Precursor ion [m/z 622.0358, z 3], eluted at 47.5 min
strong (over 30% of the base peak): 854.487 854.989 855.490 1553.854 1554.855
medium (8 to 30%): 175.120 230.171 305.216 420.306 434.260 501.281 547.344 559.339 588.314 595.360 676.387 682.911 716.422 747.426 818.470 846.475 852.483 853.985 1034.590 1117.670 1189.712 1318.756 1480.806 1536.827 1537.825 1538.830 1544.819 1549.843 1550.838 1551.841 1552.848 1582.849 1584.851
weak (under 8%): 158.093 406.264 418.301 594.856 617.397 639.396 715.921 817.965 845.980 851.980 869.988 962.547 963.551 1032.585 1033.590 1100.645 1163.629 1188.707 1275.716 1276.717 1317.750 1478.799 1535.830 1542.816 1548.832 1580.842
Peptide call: [TMTpro]-EIEAPK[TMTpro]SPGTAR [confident, 99%]
Modifications: a TMTpro tag on the N-terminus and a TMTpro tag on K6
Intensity explained: 27%
Backbone bonds with an ion: 7 of 11
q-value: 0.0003
From protein: Synaptojanin-1 (Synj1, Q8CHC4)
Location: 1154-1165
Organism: Mus musculus
Order not fixed by the main ion series: P5-K6, P8-A11
Assigned peaks: {"175.120": "y1", "501.281": "y5", "588.314": "y6", "1117.670": "y8", "559.339": "y8(2+)", "1188.707": "y9", "594.856": "y9(2+)", "1317.750": "y10", "715.921": "y11(2+)", "434.260": "b1", "547.344": "b2", "676.387": "b3", "747.426": "b4", "158.093": "y1-NH3", "1100.645": "y8-NH3", "406.264": "a1", "617.397": "int PK[TMTpro]S", "305.216": "cleaved tag", "716.422": "y11(2+) M+1", "1189.712": "y9 M+1", "1318.756": "y10 M+1"}

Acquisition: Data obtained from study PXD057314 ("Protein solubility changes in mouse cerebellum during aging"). The sample was taken from Mus musculus. Experimental condition: run type: fraction series; material: cerebellum; fraction: 64. Enzyme used for proteolysis: trypsin. Note that the data were acquired on Orbitrap Exploris 480 with HCD fragmentation.